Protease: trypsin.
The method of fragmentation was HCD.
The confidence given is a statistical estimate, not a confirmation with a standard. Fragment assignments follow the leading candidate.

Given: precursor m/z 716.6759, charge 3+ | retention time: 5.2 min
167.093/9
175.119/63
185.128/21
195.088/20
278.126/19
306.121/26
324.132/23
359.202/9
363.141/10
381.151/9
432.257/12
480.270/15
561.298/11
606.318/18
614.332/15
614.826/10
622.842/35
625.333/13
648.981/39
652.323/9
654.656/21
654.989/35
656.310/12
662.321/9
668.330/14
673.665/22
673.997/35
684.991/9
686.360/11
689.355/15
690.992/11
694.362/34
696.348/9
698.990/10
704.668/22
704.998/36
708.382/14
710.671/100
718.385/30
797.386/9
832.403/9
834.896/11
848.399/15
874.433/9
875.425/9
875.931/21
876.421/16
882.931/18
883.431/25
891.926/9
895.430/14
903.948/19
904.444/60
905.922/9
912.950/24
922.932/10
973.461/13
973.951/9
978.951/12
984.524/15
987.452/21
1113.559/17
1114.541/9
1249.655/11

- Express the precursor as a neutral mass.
  Computed: 2147.006 Da. Method: (m/z − 1.00728) × 3.

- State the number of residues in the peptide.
  A total of 18 residues.

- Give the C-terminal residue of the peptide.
  Arginine, i.e. R.

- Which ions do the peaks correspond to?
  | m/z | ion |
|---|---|
| 167.093 | int(GH-CO) |
| 175.119 | y1 |
| 195.088 | int(GH) |
| 306.121 | b3-H2O |
| 324.132 | b3 |
| 359.202 | y5^2 |
| 363.141 | b4-H2O |
| 381.151 | b4 |
| 432.257 | y3 |
| 480.270 | y7^2 |
| 561.298 | y4 |
| 614.332 | y9-NH3^2 |
| 622.842 | y9^2 |
| 654.656 | y16^3 |
| 654.989 | y16^3 13C |
| 673.665 | y17^3 |
| 673.997 | y17^3 13C |
| 710.671 | parent-H2O^3 |
| 832.403 | y13-NH3^2 |
| 875.425 | y14-H2O^2 |
| 875.931 | y14-NH3^2 |
| 903.948 | y15-H2O^2 |
| 904.444 | y15-NH3^2 |
| 912.950 | y15^2 |
| 922.932 | b16^2 |
| 978.951 | b17-NH3^2 |
| 987.452 | b17^2 |

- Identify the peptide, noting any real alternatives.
  EGHGSSSFDRELEREKER (confidence 99%)